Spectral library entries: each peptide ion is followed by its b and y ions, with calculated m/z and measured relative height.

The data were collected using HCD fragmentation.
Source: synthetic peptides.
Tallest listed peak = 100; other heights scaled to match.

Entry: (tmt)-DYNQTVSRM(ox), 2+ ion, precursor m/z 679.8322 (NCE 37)
950.478=100 (b6)
851.410=61 (b5)
345.197=51 (b1)
750.362=47 (b4)
597.309=46 (b8²⁺)
622.303=36 (b3)
1037.510=29 (b7)
508.255=23 (y4)
166.053=11 (y1)
426.206=7 (y7²⁺)
1014.467=7 (y8)
609.302=4 (y5)
409.186=3 (y3)

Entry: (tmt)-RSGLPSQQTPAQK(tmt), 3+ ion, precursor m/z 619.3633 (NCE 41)
672.424=100 (y4)
542.309=44 (b8²⁺)
504.334=41 (y2)
575.371=39 (y3)
376.276=37 (y1)
478.280=33 (b7²⁺)
955.552=19 (b7)
643.409=16 (b4)
773.472=14 (y5)
336.716=13 (y4²⁺)
414.250=11 (b6²⁺)
827.494=11 (b6)
370.734=9 (b5²⁺)
592.833=8 (b9²⁺)
1083.611=6 (b8)
322.208=5 (b4²⁺)
386.271=5 (b1)
515.298=4 (y7²⁺)
530.325=4 (b3)
265.666=3 (b3²⁺)
901.530=3 (y6)
1184.658=2 (b9)
252.671=1 (y2²⁺)
288.189=1 (y3²⁺)
387.240=1 (y5²⁺)
473.303=1 (b2)
676.878=1 (b11²⁺)
740.462=1 (b5)

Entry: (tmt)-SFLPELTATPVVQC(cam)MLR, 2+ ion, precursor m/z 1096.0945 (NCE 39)
464.271=100 (b2)
577.355=62 (b3)
317.202=47 (b1)
1614.834=27 (y14)
803.450=13 (b5)
1002.522=13 (y8)
175.119=12 (y1)
1275.655=11 (y11)
916.534=9 (b6)
1174.607=9 (y10)
1388.739=6 (y12)
806.401=5 (y6)
1103.570=5 (y9)
579.274=4 (y4)
707.333=4 (y5)
1088.619=4 (b8)
1189.667=4 (b9)
288.203=3 (y2)

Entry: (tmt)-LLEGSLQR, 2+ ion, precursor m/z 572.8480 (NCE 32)
175.119=100 (y1)
729.434=91 (b5)
802.442=75 (y7)
343.254=71 (b1)
560.315=66 (y5)
842.518=57 (b6)
585.381=51 (b3)
970.577=48 (b7)
456.338=31 (b2)
689.358=30 (y6)
642.402=24 (b4)
303.178=8 (y2)
416.262=3 (y3)
503.294=3 (y4)

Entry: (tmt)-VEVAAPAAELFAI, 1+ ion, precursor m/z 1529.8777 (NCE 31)
699.424=100 (b5)
628.387=91 (b4)
557.350=41 (b3)
458.281=33 (b2)
1067.593=23 (b9)
329.239=15 (b1)
938.551=13 (b8)
867.514=12 (b7)
1180.677=11 (b10)
796.477=8 (b6)
1327.746=7 (b11)

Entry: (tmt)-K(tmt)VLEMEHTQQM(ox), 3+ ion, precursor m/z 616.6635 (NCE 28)
663.386=100 (b7²⁺)
594.857=69 (b6²⁺)
777.939=69 (b9²⁺)
713.910=61 (b8²⁺)
294.112=56 (y2)
166.053=39 (y1)
523.218=15 (y4)
841.969=15 (b10²⁺)
343.752=13 (b2²⁺)
422.170=13 (y3)
464.815=13 (b4²⁺)
1188.706=11 (b6)
400.294=9 (b3²⁺)
294.218=7 (b1²⁺)
530.335=7 (b5²⁺)
587.428=4 (b1)
660.277=4 (y5)

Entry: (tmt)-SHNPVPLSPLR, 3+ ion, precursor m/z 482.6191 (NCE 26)
682.425=100 (y6)
284.656=78 (b3²⁺)
333.182=49 (b4²⁺)
568.304=28 (b3)
382.716=20 (b5²⁺)
341.716=10 (y6²⁺)
454.261=9 (b2)
472.288=5 (y4)
764.425=4 (b5)
585.372=3 (y5)
878.546=3 (y8)
175.119=2 (y1)
227.634=2 (b2²⁺)
385.256=1 (y3)

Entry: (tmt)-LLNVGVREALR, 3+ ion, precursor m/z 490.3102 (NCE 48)
175.119=100 (y1)
343.254=75 (b1)
570.381=64 (b3)
456.338=55 (b2)
359.240=23 (y3)
488.283=18 (y4)
726.471=12 (b5)
491.324=10 (b7²⁺)
555.845=9 (b8²⁺)
563.838=9 (y10²⁺)
288.203=7 (y2)
669.450=5 (b4)
507.296=4 (y9²⁺)
644.384=4 (y5)
450.275=3 (y8²⁺)
591.364=3 (b9²⁺)
825.540=3 (b6)
1110.683=3 (b8)
372.230=2 (y6²⁺)
400.741=2 (y7²⁺)
322.696=1 (y5²⁺)
743.452=1 (y6)
800.474=1 (y7)

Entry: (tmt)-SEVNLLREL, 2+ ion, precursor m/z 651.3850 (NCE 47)
659.356=100 (b4)
446.245=79 (b2)
545.313=47 (b3)
317.202=23 (b1)
772.440=22 (b5)
530.330=18 (y4)
417.246=14 (y3)
132.102=7 (y1)
856.525=6 (y7)
885.524=5 (b6)
757.457=4 (y6)
521.316=3 (b7²⁺)
643.414=3 (y5)
985.568=3 (y8)

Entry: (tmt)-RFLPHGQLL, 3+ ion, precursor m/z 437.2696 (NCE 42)
372.242=100 (b4²⁺)
440.771=52 (b5²⁺)
469.282=51 (b6²⁺)
323.716=49 (b3²⁺)
646.424=29 (b3)
132.102=21 (y1)
193.639=17 (b1²⁺)
267.173=15 (b2²⁺)
386.271=14 (b1)
533.311=13 (b7²⁺)
743.477=10 (b4)
245.186=5 (y2)
373.245=5 (y3)
777.462=2 (y7)
937.557=2 (b6)

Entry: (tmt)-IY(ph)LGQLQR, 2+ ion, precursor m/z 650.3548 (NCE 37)
175.119=100 (y1)
343.254=39 (b1)
884.448=28 (b5)
303.178=25 (y2)
586.284=19 (b2)
416.262=15 (y3)
699.368=14 (b3)
756.389=14 (b4)
1125.591=12 (b7)
997.532=11 (b6)
957.455=10 (y7)
714.426=7 (y6)
544.320=6 (y4)

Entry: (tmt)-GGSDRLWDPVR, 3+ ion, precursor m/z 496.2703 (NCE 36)
558.785=100 (b8²⁺)
371.240=82 (y3)
175.119=31 (y1)
546.272=13 (b4)
351.690=10 (b5²⁺)
607.312=8 (b9²⁺)
672.346=7 (y5)
471.269=5 (y7²⁺)
486.267=5 (y4)
501.272=5 (b7²⁺)
656.846=4 (b10²⁺)
785.430=4 (y6)
431.245=3 (b3)
408.232=2 (b6²⁺)
572.299=2 (y9²⁺)
274.187=1 (y2)
344.213=1 (b2)

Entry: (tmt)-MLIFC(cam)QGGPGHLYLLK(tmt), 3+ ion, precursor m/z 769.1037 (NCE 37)
765.507=100 (y4)
376.276=90 (y1)
489.360=58 (y2)
878.591=55 (y5)
587.379=52 (b3)
602.444=50 (y3)
714.360=44 (b11²⁺)
474.295=38 (b2)
1136.579=38 (b8)
734.447=36 (b4)
1290.654=24 (b10)
361.211=23 (b1)
894.478=19 (b5)
1079.558=17 (b7)
770.902=16 (b12²⁺)
1022.536=14 (b6)
852.434=12 (b13²⁺)
1015.650=8 (y6)
508.329=7 (y6²⁺)
585.366=6 (y8²⁺)
1072.672=6 (y7)
642.387=5 (y10²⁺)
908.976=5 (b14²⁺)
1169.724=5 (y8)
613.877=4 (y9²⁺)
786.432=4 (y12²⁺)
859.966=4 (y13²⁺)
1283.767=4 (y10)
965.518=3 (b15²⁺)
1226.746=3 (y9)
916.508=2 (y14²⁺)
1718.925=2 (y13)